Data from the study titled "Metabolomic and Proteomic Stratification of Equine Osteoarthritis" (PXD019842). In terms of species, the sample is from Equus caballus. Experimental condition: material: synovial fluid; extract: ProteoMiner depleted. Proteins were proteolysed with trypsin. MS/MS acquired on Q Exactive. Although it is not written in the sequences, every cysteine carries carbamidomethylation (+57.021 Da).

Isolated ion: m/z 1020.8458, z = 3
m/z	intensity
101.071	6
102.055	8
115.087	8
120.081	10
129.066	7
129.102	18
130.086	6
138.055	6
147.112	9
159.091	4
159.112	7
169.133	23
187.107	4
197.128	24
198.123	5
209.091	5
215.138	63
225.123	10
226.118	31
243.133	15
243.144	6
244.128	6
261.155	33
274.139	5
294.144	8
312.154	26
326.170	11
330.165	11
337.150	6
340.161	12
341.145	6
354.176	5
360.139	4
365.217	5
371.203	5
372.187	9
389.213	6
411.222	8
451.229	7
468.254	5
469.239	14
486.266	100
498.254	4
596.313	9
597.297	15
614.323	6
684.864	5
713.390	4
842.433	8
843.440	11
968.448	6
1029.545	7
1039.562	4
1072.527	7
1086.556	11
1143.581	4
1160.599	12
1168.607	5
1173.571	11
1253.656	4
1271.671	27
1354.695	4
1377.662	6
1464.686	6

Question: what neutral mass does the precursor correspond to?
Neutral mass = 3 × (m/z − 1.00728) = 3059.516 Da.

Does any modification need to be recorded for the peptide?
No, there is none to report.

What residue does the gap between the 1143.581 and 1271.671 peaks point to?
Difference 128.090, in line with lysine (K) (residue mass 128.095).

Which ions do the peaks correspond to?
{"147.112": "y1 +K", "261.155": "y2 +N", "389.213": "y3 +Q", "486.266": "y4 +P", "614.323": "y5 +Q", "713.390": "y6 +V", "842.433": "y7 +E", "1072.527": "y9 +TE", "1173.571": "y10 +T", "1377.662": "y12 +GF", "1464.686": "y13 +S", "243.133": "b2 +EI", "330.165": "b3 +S", "1086.556": "b9", "1143.581": "b10 +G", "1271.671": "b11 +K", "684.864": "b12²⁺ +P", "129.102": "y1-H2O", "130.086": "y1-NH3", "243.144": "y2-H2O", "244.128": "y2-NH3", "371.203": "y3-H2O", "372.187": "y3-NH3", "468.254": "y4-H2O", "469.239": "y4-NH3", "597.297": "y5-NH3", "225.123": "b2-H2O", "312.154": "b3-H2O", "411.222": "b4-H2O", "498.254": "b5-H2O", "1253.656": "b11-H2O", "102.055": "a1", "215.138": "a2", "159.112": "internal SV-CO", "169.133": "internal PV-CO", "187.107": "internal SV", "197.128": "internal PV", "198.123": "internal QP-CO", "226.118": "internal QP", "274.139": "internal SVS", "326.170": "internal PVE", "340.161": "internal PQN", "354.176": "internal QPQ", "360.139": "internal TEE", "101.071": "immonium Q", "120.081": "immonium F", "159.091": "immonium W"}

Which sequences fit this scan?
#1 EISVSWLRDGKPVESGFTTEEVQPQNK - 99%

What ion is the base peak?
The signal at m/z 486.266 is annotated y4: the last 4 residues (PQNK), charge 1+.

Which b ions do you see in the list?
b2, b3, b9, b10, b11 and b12.

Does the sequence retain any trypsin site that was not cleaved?
1 (after R8).

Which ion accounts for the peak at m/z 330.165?
It is b3 at m/z 330.165: the first 3 residues (EIS), charge 1+.